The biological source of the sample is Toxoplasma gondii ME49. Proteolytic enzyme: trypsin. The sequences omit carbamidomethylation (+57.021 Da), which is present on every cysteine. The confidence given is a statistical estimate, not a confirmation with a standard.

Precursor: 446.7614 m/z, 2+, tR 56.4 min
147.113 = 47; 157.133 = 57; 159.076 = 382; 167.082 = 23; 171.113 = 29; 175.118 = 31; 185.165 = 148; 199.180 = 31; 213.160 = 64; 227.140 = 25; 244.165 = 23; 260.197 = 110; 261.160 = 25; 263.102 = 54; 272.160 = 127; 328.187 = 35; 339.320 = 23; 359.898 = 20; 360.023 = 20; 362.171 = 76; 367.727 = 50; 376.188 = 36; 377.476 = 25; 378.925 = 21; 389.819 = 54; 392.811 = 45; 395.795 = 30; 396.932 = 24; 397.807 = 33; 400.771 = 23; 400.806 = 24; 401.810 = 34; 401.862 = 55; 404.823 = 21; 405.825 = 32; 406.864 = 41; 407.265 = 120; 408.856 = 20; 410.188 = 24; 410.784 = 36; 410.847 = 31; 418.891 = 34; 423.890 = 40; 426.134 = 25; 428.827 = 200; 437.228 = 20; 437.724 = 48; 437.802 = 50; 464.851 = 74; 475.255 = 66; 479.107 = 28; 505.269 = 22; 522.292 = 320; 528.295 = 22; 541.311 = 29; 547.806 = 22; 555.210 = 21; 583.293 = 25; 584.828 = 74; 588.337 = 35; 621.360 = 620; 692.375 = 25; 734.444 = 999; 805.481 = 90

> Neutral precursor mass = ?
Subtract 1.00728 from the m/z and multiply the result by 2: 891.508 Da.

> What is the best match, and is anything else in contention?
SALVDFLK (99%)

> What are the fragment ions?
147.113 = y1, 159.076 = b2, 185.165 = internal-LV-28, 213.160 = internal-LV, 244.165 = a3, 260.197 = y2, 261.160 = internal-FL, 263.102 = internal-DF, 272.160 = b3, 328.187 = internal-LVD, 362.171 = internal-VDF, 367.727 = y6^2, 376.188 = internal-DFL, 407.265 = y3, 475.255 = internal-LVDF, 505.269 = y4-17, 522.292 = y4, 621.360 = y5, 734.444 = y6, 805.481 = y7

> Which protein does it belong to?
Nuclear factor NF3 (TGME49_260440, A0A125YQM3), residues 259 to 266.

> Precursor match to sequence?
The theoretical m/z is 446.7606, which gives an error of +1.9 ppm.

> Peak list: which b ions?
b2 and b3.